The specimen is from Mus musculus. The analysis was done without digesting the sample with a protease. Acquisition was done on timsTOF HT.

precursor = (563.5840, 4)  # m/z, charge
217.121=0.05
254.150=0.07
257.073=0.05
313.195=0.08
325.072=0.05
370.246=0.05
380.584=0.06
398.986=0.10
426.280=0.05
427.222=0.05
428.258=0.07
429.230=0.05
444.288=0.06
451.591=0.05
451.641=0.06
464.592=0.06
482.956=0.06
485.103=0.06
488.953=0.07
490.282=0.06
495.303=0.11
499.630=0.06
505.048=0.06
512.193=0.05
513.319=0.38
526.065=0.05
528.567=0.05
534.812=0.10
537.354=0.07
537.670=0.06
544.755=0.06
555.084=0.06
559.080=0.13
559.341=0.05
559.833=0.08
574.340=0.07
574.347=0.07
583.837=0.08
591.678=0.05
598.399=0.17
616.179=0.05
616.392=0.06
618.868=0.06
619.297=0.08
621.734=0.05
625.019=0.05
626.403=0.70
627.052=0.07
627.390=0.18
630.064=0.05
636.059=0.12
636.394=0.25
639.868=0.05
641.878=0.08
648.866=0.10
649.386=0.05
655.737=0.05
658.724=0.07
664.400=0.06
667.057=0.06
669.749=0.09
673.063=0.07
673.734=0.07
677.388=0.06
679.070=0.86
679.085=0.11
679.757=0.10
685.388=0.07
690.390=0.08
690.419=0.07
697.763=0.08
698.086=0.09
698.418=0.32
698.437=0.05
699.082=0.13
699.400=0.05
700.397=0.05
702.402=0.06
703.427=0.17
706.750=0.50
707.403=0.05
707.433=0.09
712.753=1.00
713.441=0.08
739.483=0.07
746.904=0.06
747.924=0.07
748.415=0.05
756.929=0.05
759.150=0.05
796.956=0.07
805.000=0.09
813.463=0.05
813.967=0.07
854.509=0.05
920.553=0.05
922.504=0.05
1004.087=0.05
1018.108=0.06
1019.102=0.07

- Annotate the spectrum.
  {"y2": 217.121, "b3": 313.195, "b7^2": 370.246, "b4": 426.280, "internal-PVTE": 427.222, "b5-H2O": 495.303, "b5": 513.319, "precursor-H2O^4": 559.080, "y10-NH3^2": 583.837, "b6": 626.403, "b17^3": 636.059, "b17^3+i": 636.394, "y11-H2O^2": 639.868, "b18^3": 679.070, "y19^3": 699.082, "y12^2": 699.400, "b19^3": 712.753, "b7": 739.483, "y13-H2O^2": 747.924, "y13-NH3^2": 748.415, "y13^2": 756.929, "b14^2": 805.000, "y14^2": 813.463, "y14^2+i": 813.967, "b8": 854.509, "b18^2": 1018.108}

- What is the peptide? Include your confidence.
  RGVLSLIDTLKQKRPVTETP
Match confidence: confident, 99%

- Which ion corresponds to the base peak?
  The ion b19^3 gives the peak at m/z 712.753; it corresponds to the first 19 residues (RGVLSLIDTLKQKRPVTET), charge 3+.

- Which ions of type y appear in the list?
  y2, y12, y13, y14 and y19.